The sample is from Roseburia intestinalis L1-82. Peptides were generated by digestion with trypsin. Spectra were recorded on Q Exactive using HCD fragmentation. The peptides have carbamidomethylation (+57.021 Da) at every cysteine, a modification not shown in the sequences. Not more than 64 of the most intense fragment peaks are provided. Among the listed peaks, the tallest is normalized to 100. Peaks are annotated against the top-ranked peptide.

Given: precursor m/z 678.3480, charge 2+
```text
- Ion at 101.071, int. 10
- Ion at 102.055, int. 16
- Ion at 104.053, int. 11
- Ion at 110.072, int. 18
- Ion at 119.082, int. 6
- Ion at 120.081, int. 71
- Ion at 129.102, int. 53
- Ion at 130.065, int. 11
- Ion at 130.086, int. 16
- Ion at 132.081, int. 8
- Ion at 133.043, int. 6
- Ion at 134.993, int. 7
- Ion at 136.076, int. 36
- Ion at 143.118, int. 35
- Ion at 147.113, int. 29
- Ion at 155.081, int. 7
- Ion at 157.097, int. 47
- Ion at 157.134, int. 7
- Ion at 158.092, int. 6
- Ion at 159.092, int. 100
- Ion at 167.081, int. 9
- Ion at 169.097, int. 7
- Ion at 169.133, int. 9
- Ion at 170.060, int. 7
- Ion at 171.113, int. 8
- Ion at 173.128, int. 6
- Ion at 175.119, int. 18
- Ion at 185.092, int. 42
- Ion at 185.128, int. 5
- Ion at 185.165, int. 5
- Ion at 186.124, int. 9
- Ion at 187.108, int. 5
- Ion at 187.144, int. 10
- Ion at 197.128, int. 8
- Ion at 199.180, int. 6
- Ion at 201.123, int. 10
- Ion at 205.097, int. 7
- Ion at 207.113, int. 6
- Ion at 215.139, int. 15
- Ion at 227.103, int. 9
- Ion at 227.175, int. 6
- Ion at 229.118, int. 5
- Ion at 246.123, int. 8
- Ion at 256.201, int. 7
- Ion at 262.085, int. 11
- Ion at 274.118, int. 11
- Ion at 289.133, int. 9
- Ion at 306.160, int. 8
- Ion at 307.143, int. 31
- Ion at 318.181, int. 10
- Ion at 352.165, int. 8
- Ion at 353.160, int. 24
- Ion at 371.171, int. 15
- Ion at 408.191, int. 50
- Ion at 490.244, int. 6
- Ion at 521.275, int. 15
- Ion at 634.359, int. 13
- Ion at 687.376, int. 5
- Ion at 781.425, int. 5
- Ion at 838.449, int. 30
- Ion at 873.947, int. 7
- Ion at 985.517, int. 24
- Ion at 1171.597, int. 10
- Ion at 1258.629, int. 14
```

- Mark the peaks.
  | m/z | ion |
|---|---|
| 147.113 | y1 |
| 307.143 | y2 |
| 408.191 | y3 |
| 521.275 | y4 |
| 634.359 | y5 |
| 781.425 | y6 |
| 838.449 | y7 |
| 985.517 | y8 |
| 1171.597 | y9 |
| 1258.629 | y10 |
| 185.092 | b2 |
| 371.171 | b3 |
| 129.102 | y1-H2O |
| 130.086 | y1-NH3 |
| 289.133 | y2-H2O |
| 167.081 | b2-H2O |
| 353.160 | b3-H2O |
| 157.097 | a2 |
| 187.144 | internal IT-CO |
| 197.128 | internal IT-H2O |
| 199.180 | internal LI-CO |
| 205.097 | internal FG |
| 215.139 | internal IT |
| 227.175 | internal LI |
| 246.123 | internal SW-CO |
| 262.085 | internal TC |
| 274.118 | internal SW |
| 318.181 | internal GFL |
| 352.165 | internal FGF |
| 120.081 | Imm-F |
| 133.043 | Imm-C(cam) |
| 159.092 | Imm-W |

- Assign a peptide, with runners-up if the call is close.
    PSWFGFLITCK (confident, 99%)

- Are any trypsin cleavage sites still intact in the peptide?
  Missed cleavages: none.

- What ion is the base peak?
  m/z 159.092 is due to Imm-W, that is, the immonium ion of tryptophan.